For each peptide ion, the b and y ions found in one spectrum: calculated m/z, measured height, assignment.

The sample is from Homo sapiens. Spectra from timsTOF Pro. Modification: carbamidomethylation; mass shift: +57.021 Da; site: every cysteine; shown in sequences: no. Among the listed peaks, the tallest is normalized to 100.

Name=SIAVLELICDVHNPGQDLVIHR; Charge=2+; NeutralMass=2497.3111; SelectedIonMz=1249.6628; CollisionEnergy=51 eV
| m/z | Height | assignment |
| ---: | ---: | ---: |
| 272.1605 | 67 | b3 |
| 312.1779 | 68 | y2 |
| 425.2619 | 29 | y3 |
| 484.3130 | 33 | b5 |
| 613.3555 | 100 | b6 |
| 637.4144 | 71 | y5 |
| 726.4396 | 14 | b7 |
| 839.5237 | 38 | b8 |
| 937.5214 | 68 | y8 |
| 1034.5741 | 51 | y9 |
| 1464.7516 | 14 | b13 |

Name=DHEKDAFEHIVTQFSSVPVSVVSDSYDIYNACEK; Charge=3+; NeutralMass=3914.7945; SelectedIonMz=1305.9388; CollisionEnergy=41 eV
| m/z | Height | assignment |
| ---: | ---: | ---: |
| 253.0931 | 60 | b2 |
| 621.2661 | 10 | y5 |
| 625.2576 | 22 | b5 |
| 661.3122 | 28 | b11 2+ |
| 897.4135 | 51 | y7 |
| 985.9658 | 70 | b17 2+ |
| 1084.0264 | 11 | b19 2+ |
| 1110.0122 | 58 | y20 2+ |
| 1222.5487 | 10 | b10 |
| 1226.6108 | 12 | b22 2+ |
| 1464.5947 | 29 | y12 |
| 1697.7919 | 100 | b14 |

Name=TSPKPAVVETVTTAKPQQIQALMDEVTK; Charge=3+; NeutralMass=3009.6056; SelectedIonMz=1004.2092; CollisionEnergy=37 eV
| m/z | Height | assignment |
| ---: | ---: | ---: |
| 347.2289 | 79 | y3 |
| 476.2715 | 25 | y4 |
| 591.2985 | 49 | y5 |
| 638.3343 | 18 | y11 2+ |
| 681.3930 | 19 | b7 |
| 702.3636 | 39 | y12 2+ |
| 722.3389 | 42 | y6 |
| 750.8900 | 61 | y13 2+ |
| 900.9799 | 19 | y16 2+ |
| 1088.6023 | 18 | b21 2+ |
| 1165.6172 | 100 | y21 2+ |
| 1250.6700 | 18 | y23 2+ |
| 1299.1964 | 39 | y24 2+ |
| 1500.7727 | 39 | y13 |

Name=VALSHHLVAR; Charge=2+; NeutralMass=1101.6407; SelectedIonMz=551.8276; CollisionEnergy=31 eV
| m/z | Height | assignment |
| ---: | ---: | ---: |
| 246.1561 | 21 | y2 |
| 284.1969 | 27 | b3 |
| 345.2245 | 9 | y3 |
| 371.2289 | 72 | b4 |
| 458.3085 | 44 | y4 |
| 595.3674 | 100 | y5 |
| 645.3467 | 9 | b6 |
| 732.4264 | 71 | y6 |
| 758.4308 | 19 | b7 |
| 819.4584 | 62 | y7 |
| 857.4992 | 18 | b8 |
| 932.5425 | 18 | y8 |

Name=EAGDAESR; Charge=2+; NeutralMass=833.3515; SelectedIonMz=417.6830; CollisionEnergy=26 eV
| m/z | Height | assignment |
| ---: | ---: | ---: |
| 262.1510 | 32 | y2 |
| 373.1354 | 21 | b4 |
| 391.1936 | 30 | y3 |
| 462.2307 | 100 | y4 |
| 577.2576 | 18 | y5 |
| 634.2791 | 56 | y6 |
| 705.3162 | 19 | y7 |

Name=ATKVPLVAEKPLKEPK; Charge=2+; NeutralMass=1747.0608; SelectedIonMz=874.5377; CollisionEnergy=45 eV
| m/z | Height | assignment |
| ---: | ---: | ---: |
| 244.1656 | 9 | y2 |
| 301.1870 | 60 | b3 |
| 373.2082 | 16 | y3 |
| 400.2554 | 100 | b4 |
| 497.3082 | 29 | b5 |
| 501.3031 | 24 | y4 |
| 610.3923 | 27 | b6 |
| 709.4607 | 21 | b7 |
| 711.4399 | 37 | y6 |
| 780.4978 | 10 | b8 |
| 839.5349 | 5 | y7 |
| 909.5404 | 5 | b9 |
| 968.5775 | 17 | y8 |
| 1037.6354 | 12 | b10 |
| 1039.6146 | 13 | y9 |
| 1138.6830 | 19 | y10 |
| 1251.7671 | 31 | y11 |
| 1348.8198 | 11 | y12 |

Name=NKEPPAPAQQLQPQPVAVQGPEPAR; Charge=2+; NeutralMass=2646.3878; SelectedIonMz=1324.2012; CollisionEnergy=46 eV
| m/z | Height | assignment |
| ---: | ---: | ---: |
| 469.2405 | 46 | b4 |
| 626.3256 | 20 | y6 |
| 637.3304 | 41 | b6 |
| 754.3842 | 100 | y7 |
| 805.4203 | 20 | b8 |
| 933.4789 | 87 | b9 |
| 1174.6215 | 20 | b11 |
| 1527.7914 | 43 | b14 |

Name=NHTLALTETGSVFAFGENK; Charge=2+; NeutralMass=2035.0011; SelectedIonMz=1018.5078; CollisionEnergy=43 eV
| m/z | Height | assignment |
| ---: | ---: | ---: |
| 252.1091 | 62 | b2 |
| 261.1557 | 29 | y2 |
| 353.1568 | 29 | b3 |
| 447.2198 | 42 | y4 |
| 466.2408 | 40 | b4 |
| 537.2780 | 100 | b5 |
| 594.2882 | 38 | y5 |
| 650.3621 | 67 | b6 |
| 665.3253 | 7 | y6 |
| 751.4097 | 25 | b7 |
| 812.3937 | 16 | y7 |
| 880.4523 | 7 | b8 |
| 911.4622 | 23 | y8 |
| 981.5000 | 8 | b9 |
| 998.4942 | 44 | y9 |
| 1038.5215 | 8 | b10 |
| 1055.5156 | 9 | y10 |
| 1125.5535 | 29 | b11 |
| 1156.5634 | 9 | y11 |
| 1285.6060 | 19 | y12 |
| 1386.6536 | 17 | y13 |
| 1499.7377 | 7 | y14 |

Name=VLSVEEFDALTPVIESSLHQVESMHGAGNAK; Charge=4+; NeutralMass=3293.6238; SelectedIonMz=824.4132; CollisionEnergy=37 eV
| m/z | Height | assignment |
| ---: | ---: | ---: |
| 300.1918 | 66 | b3 |
| 332.1928 | 16 | y3 |
| 389.2143 | 37 | y4 |
| 399.2602 | 23 | b4 |
| 501.2271 | 15 | y10 2+ |
| 517.2729 | 34 | y6 |
| 528.3028 | 17 | b5 |
| 614.7906 | 43 | y12 2+ |
| 654.3318 | 27 | y7 |
| 657.3454 | 7 | b6 |
| 683.3201 | 43 | y13 2+ |
| 739.8621 | 16 | y14 2+ |
| 783.3781 | 30 | y15 2+ |
| 785.3723 | 7 | y8 |
| 804.4138 | 7 | b7 |
| 826.8941 | 35 | y16 2+ |
| 872.4043 | 7 | y9 |
| 891.4154 | 39 | y17 2+ |
| 919.4407 | 7 | b8 |
| 947.9575 | 39 | y18 2+ |
| 990.4778 | 32 | b9 |
| 997.4916 | 34 | y19 2+ |
| 1001.4469 | 9 | y10 |
| 1046.0181 | 100 | y20 2+ |
| 1096.5419 | 32 | y21 2+ |
| 1098.0652 | 28 | b20 2+ |
| 1100.5153 | 17 | y11 |
| 1153.0839 | 14 | y22 2+ |
| 1188.6024 | 45 | y23 2+ |
| 1365.6328 | 20 | y13 |
| 1384.1714 | 8 | y26 2+ |

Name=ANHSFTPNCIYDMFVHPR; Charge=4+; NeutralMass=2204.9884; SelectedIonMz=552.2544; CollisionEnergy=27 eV
| m/z | Height | assignment |
| ---: | ---: | ---: |
| 254.6532 | 29 | y4 2+ |
| 272.1717 | 48 | y2 |
| 323.1462 | 32 | b3 |
| 328.1874 | 41 | y5 2+ |
| 409.2306 | 31 | y3 |
| 410.1783 | 22 | b4 |
| 435.1987 | 63 | b8 2+ |
| 508.2990 | 87 | y4 |
| 515.2140 | 35 | b9 2+ |
| 532.7527 | 100 | y8 2+ |
| 557.2466 | 14 | b5 |
| 589.2948 | 21 | y9 2+ |
| 655.3674 | 29 | y5 |
| 658.2944 | 50 | b6 |
| 669.3101 | 34 | y10 2+ |
| 726.3315 | 47 | y11 2+ |
| 774.8580 | 80 | y12 2+ |
| 776.3214 | 16 | b13 2+ |
| 786.4080 | 48 | y6 |
| 869.3900 | 32 | b8 |
| 901.4349 | 39 | y7 |
| 1029.4207 | 8 | b9 |
| 1064.4982 | 8 | y8 |
| 1177.5823 | 32 | y9 |

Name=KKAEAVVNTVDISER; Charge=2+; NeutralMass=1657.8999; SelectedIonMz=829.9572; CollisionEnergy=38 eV
| m/z | Height | assignment |
| ---: | ---: | ---: |
| 257.1972 | 53 | b2 |
| 328.2343 | 64 | b3 |
| 504.2776 | 30 | y4 |
| 528.3140 | 100 | b5 |
| 619.3046 | 11 | y5 |
| 627.3824 | 42 | b6 |
| 726.4509 | 31 | b7 |
| 819.4207 | 11 | y7 |
| 933.4636 | 38 | y8 |
| 941.5414 | 31 | b9 |
| 1032.5320 | 75 | y9 |
| 1131.6005 | 52 | y10 |
| 1155.6368 | 58 | b11 |
| 1402.7173 | 12 | y13 |

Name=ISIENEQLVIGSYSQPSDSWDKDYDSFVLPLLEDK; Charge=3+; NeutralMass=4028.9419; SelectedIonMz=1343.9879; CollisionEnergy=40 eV
| m/z | Height | assignment |
| ---: | ---: | ---: |
| 314.2074 | 49 | b3 |
| 391.1823 | 16 | y3 |
| 504.2664 | 37 | y4 |
| 557.2930 | 27 | b5 |
| 714.4033 | 58 | y6 |
| 827.4873 | 44 | y7 |
| 927.4782 | 33 | b8 |
| 1026.5466 | 100 | b9 |
| 1035.5070 | 70 | y17 2+ |
| 1139.6306 | 29 | b10 |
| 1185.0629 | 19 | y20 2+ |
| 1196.6521 | 29 | b11 |
| 1249.0920 | 28 | y21 2+ |
| 1275.6831 | 39 | y11 |
| 1283.6842 | 34 | b12 |
| 1292.6082 | 25 | y22 2+ |
| 1296.6086 | 27 | b23 2+ |
| 1378.1403 | 30 | b24 2+ |
| 1417.6558 | 32 | y24 2+ |
| 1435.6538 | 14 | b25 2+ |
| 1438.7465 | 37 | y12 |
| 1479.1698 | 32 | b26 2+ |
| 1502.7086 | 49 | y26 2+ |
| 1552.2428 | 13 | y27 2+ |
| 1602.2382 | 13 | b28 2+ |

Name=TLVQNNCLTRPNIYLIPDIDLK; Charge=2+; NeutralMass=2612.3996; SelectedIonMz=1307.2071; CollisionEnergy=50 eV
| m/z | Height | assignment |
| ---: | ---: | ---: |
| 260.1969 | 100 | y2 |
| 375.2238 | 21 | y3 |
| 488.3079 | 52 | y4 |
| 670.3519 | 23 | b6 |
| 700.3876 | 69 | y6 |
| 943.4666 | 21 | b8 |